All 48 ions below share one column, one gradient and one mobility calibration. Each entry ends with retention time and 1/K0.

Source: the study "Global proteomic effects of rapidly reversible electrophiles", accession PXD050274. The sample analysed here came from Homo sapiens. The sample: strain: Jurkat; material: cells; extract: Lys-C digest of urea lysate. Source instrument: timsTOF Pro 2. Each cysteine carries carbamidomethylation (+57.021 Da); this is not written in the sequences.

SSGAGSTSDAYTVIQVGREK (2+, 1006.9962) RT 27.0 min; 1/K0 = 1.256
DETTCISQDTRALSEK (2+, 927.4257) RT 26.5 min; 1/K0 = 1.118
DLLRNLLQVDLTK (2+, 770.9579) RT 45.1 min; 1/K0 = 1.048
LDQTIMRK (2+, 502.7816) RT 19.1 min; 1/K0 = 0.845
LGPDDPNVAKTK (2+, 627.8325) RT 18.8 min; 1/K0 = 0.935
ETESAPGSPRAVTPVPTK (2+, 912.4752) RT 21.6 min; 1/K0 = 1.101
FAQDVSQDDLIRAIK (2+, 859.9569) RT 33.0 min; 1/K0 = 1.118
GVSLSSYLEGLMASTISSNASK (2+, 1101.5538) RT 52.8 min; 1/K0 = 1.201
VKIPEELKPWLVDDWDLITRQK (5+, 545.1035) RT 44.1 min; 1/K0 = 0.837
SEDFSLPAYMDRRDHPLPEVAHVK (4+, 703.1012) RT 31.6 min; 1/K0 = 0.942
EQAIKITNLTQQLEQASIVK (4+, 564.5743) RT 38.5 min; 1/K0 = 0.786
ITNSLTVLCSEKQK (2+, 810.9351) RT 26.1 min; 1/K0 = 1.103
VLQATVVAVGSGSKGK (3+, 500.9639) RT 23.8 min; 1/K0 = 0.827
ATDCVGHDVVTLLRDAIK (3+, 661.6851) RT 41.4 min; 1/K0 = 0.901
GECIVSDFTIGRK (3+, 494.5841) RT 31.1 min; 1/K0 = 0.751
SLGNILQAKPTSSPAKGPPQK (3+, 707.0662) RT 25.0 min; 1/K0 = 0.927
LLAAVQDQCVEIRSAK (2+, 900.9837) RT 27.6 min; 1/K0 = 1.149
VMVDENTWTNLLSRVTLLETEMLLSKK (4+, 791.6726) RT 55.9 min; 1/K0 = 0.969
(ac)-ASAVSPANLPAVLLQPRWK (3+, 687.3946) RT 47.6 min; 1/K0 = 0.948
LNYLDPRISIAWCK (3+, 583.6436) RT 38.1 min; 1/K0 = 0.776
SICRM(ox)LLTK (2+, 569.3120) RT 30.4 min; 1/K0 = 0.855
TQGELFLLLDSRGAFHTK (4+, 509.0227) RT 39.1 min; 1/K0 = 0.769
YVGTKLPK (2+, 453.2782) RT 18.4 min; 1/K0 = 0.798
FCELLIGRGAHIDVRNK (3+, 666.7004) RT 28.6 min; 1/K0 = 0.929
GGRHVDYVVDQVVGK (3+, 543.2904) RT 25.1 min; 1/K0 = 0.818
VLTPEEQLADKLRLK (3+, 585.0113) RT 33.9 min; 1/K0 = 0.843
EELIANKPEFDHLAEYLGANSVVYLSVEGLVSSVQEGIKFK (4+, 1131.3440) RT 56.6 min; 1/K0 = 1.263
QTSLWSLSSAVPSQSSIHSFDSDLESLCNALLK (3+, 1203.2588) RT 53.4 min; 1/K0 = 1.153
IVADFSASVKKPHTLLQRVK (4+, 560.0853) RT 26.1 min; 1/K0 = 0.852
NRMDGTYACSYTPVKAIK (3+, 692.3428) RT 25.1 min; 1/K0 = 0.948
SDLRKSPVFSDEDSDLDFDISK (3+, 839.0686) RT 34.3 min; 1/K0 = 0.935
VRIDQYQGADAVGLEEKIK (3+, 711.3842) RT 29.5 min; 1/K0 = 0.984
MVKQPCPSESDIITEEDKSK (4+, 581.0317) RT 23.6 min; 1/K0 = 0.882
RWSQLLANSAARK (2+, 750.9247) RT 23.6 min; 1/K0 = 1.000
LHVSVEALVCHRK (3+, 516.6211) RT 25.9 min; 1/K0 = 0.839
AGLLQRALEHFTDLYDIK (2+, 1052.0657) RT 45.9 min; 1/K0 = 1.261
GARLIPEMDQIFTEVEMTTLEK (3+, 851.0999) RT 50.7 min; 1/K0 = 1.039
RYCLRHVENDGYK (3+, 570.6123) RT 17.2 min; 1/K0 = 0.827
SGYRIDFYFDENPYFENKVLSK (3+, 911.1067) RT 40.5 min; 1/K0 = 0.971
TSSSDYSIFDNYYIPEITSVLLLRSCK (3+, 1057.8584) RT 53.7 min; 1/K0 = 1.201
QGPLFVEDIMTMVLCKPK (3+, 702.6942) RT 52.9 min; 1/K0 = 0.916
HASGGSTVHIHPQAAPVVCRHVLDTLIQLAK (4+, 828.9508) RT 36.8 min; 1/K0 = 1.089
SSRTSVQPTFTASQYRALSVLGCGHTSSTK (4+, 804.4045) RT 30.7 min; 1/K0 = 1.008
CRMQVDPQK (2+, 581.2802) RT 15.9 min; 1/K0 = 0.850
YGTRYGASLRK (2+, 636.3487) RT 16.7 min; 1/K0 = 0.909
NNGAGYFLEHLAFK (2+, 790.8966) RT 39.7 min; 1/K0 = 1.067
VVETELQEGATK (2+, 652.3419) RT 22.0 min; 1/K0 = 0.922
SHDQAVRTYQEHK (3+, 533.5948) RT 12.3 min; 1/K0 = 0.750